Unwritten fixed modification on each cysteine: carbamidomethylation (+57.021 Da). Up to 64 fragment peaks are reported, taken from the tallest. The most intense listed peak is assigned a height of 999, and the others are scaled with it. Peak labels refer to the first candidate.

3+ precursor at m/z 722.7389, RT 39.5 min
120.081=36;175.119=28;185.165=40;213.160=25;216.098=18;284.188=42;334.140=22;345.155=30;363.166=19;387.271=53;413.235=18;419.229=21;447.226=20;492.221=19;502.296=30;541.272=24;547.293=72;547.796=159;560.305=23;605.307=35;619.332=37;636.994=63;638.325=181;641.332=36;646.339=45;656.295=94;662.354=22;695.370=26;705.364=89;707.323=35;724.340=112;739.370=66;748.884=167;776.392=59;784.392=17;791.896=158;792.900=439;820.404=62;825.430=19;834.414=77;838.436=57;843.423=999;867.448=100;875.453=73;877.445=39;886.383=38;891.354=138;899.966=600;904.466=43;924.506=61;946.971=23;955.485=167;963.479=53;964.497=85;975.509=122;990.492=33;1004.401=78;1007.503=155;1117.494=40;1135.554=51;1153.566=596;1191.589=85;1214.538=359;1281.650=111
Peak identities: 120.08 (imm(F)) | 185.17 (a2) | 213.16 (b2) | 541.27 (y5) | 638.33 (y6) | 641.33 (y12^2) | 739.37 (y7) | 838.44 (y8) | 1135.55 (y11-H2O) | 1153.57 (y11) | 1281.65 (y12)
Candidates:
1) VIFEGILLKPSMVTPGAEHK: strong, 90%
Mass error: +1.4 ppm; Cleavages seen: 7 of 19; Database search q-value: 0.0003; Protein match: Fructose-bisphosphate aldolase (A6XGS0); Protein positions: 47-66

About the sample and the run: Derived from Polytomella sp. SAG 198.80. Enzyme used for proteolysis: trypsin. The spectra were recorded on Q Exactive HF.